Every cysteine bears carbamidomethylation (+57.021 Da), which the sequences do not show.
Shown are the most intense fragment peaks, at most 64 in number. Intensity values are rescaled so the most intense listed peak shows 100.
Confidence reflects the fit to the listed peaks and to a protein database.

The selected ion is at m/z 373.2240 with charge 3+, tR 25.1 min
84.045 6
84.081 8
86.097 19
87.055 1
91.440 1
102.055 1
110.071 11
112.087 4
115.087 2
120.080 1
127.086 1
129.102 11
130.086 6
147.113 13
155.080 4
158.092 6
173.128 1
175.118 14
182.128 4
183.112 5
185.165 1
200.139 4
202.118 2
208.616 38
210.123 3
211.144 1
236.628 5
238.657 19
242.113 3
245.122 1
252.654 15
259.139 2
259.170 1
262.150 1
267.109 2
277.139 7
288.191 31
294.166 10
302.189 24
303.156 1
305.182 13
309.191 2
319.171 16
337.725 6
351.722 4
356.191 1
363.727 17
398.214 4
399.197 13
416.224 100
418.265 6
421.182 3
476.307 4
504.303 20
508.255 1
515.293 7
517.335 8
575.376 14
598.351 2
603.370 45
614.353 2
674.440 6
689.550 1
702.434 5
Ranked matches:
- HRPLVVPGSR | almost certain, 99%
Mods: none; Formula: C49H84N18O12; Calculated mass: 1116.6516 Da; Bonds covered: 7 of 9; Protein match: Protein CBFA2T3 (CBFA2T3, O75081); Observed mass: 1116.650 Da
What each peak is: 86.097 is imm. L/I, 110.071 is imm. H, 112.087 is imm. R-NH3, 127.086 is internal PG-CO, 155.080 is internal PG, 158.092 is y1-NH3, 175.118 is y1, 208.616 is y4++, 211.144 is internal PL, 242.113 is internal PGS, 245.122 is y2-NH3, 252.654 is b4++, 262.150 is y2, 277.139 is b2-NH3, 294.166 is b2, 302.189 is b5++, 319.171 is y3, 351.722 is b6++, 398.214 is y4-H2O, 399.197 is y4-NH3, 416.224 is y4, 476.307 is a4, 504.303 is b4, 515.293 is y5, 575.376 is a5, 603.370 is b5, 674.440 is a6, 702.434 is b6

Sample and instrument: Species of origin: Homo sapiens. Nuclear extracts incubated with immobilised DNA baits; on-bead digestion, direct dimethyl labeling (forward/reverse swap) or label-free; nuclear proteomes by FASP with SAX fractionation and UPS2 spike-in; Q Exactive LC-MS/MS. The sample: strain: K562; treatment: none (nuclear proteome); extract: nuclear extract, FASP digest; method: label-free, SAX fractionation; fraction: SAX pH 11. Peptides were produced with trypsin as the protease. Method used for fragmentation: HCD.